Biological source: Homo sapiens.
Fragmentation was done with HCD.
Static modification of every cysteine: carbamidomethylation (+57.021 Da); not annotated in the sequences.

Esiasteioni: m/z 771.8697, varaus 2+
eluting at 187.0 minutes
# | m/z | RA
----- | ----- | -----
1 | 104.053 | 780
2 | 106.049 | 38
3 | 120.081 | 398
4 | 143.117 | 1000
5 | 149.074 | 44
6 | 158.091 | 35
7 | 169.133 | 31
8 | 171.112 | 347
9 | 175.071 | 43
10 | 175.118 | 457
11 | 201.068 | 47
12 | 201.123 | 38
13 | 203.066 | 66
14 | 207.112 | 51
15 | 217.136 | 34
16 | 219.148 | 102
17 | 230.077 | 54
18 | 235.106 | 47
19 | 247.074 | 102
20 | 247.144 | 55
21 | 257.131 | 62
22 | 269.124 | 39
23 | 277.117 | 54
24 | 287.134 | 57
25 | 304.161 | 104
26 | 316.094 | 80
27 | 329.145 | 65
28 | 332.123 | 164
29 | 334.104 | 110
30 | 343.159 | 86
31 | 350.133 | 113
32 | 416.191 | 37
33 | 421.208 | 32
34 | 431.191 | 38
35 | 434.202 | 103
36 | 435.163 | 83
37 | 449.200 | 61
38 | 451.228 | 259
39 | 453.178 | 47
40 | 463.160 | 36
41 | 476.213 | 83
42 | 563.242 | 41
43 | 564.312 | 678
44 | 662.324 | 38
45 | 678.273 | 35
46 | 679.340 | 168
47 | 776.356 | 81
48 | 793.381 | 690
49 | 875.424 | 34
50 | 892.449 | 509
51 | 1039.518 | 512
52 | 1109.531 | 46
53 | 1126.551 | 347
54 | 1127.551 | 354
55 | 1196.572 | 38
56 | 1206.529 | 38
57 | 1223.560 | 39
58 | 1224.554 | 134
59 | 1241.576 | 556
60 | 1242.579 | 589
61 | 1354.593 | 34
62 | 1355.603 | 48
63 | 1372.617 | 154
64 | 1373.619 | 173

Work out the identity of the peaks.
y1 +R 175.12 | y2 +E 304.16 | y3 +F 451.23 | y4 +I 564.31 | y5 +D 679.34 | y6 +N 793.38 | y7 +V 892.45 | y8 +F 1039.52 | y9 +S 1126.55 | y10 +N[Deamidated] 1241.58 | y11 +M 1372.62 | b2 +GI 171.11 | y1-NH3 158.09 | y2-NH3 287.13 | y3-NH3 434.20 | y6-NH3 776.36 | y7-NH3 875.42 | y9-NH3 1109.53 | y10-H2O 1223.56 | y10-NH3 1224.55 | a2 143.12 | internal-N[Deamidated]S-CO 175.07 | internal-N[Deamidated]S 203.07 | internal-SF-CO 207.11 | internal-FV-CO 219.15 | internal-ND 230.08 | internal-SF 235.11 | internal-MN[Deamidated] 247.07 | internal-FV 247.14 | internal-FE 277.12 | internal-MN[Deamidated]S-H2O 316.09 | internal-VND 329.15 | internal-N[Deamidated]SF-H2O 332.12 | internal-MN[Deamidated]S 334.10 | internal-NDI 343.16 | internal-N[Deamidated]SF 350.13 | internal-N[Deamidated]SFV 449.20 | internal-FVND 476.21 | M immonium 104.05 | F immonium 120.08 | y9 isotope 1127.55 | y10 isotope 1242.58 | y11 isotope 1373.62

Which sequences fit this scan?
- GIMN[Deamidated]SFVNDIFER, 0.99

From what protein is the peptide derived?
Histone H2B type 3-B (H2BC26, Q8N257), residues 61 to 73 (other genes whose proteins hold it: 13).

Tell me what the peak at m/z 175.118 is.
Peak m/z 175.118 -> y1: the last residue (R), charge 1+.

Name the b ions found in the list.
b2.